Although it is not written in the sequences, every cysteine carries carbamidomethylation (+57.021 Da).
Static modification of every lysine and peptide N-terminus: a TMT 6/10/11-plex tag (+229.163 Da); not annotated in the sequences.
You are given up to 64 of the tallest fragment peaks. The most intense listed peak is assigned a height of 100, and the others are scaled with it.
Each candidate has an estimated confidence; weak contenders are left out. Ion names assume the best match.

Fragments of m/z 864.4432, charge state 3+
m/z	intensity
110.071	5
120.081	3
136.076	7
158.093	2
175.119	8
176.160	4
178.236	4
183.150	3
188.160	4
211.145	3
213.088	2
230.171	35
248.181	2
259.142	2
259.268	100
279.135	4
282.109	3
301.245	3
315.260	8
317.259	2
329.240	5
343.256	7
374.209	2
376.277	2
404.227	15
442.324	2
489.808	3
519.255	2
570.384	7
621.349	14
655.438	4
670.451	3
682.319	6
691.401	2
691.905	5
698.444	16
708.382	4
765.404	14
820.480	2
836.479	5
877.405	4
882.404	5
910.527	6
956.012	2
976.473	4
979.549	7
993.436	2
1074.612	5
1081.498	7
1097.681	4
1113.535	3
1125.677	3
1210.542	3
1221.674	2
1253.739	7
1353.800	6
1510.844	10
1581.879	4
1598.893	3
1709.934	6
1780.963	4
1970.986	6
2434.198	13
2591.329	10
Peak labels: whole tag 230.171, y3 404.227, b3 621.349, b8 1510.844, precursor 2591.329, y1 175.119, a1 315.260, y9 1081.498, b6 1253.739, imm Y 136.076, b1 343.256, y14 1970.986, y5 682.319, b10 1709.934, y7 882.404, a5 1097.681, b9 1581.879, b11 1780.963, b5 1125.677, b4^2 489.808, y10 1210.542, imm F 120.081, y1-NH3 158.093, b7^2 691.401, y4 519.255, y8-NH3 993.436, y2-NH3 259.142
Putative peptide: IYDKFQQEAQAEYDQTR (prob. 0.99)
Modified residues: only the fixed ones
Formula: C109[13C]8H177N27[15N]2O37
Error: +0.3 ppm
Intensity explained: 41%
Cleavages seen: 14 of 16
Precursor neutral mass: 2590.308 Da

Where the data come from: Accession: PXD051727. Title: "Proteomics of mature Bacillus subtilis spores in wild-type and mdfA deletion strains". Taxonomy: Bacillus subtilis PY79. Recorded for this sample: strain: PY79; material: mature spores; extract: high pH reversed-phase peptide fraction; fraction: 3. Digestion protease: trypsin. For these measurements the instrument was Orbitrap Fusion.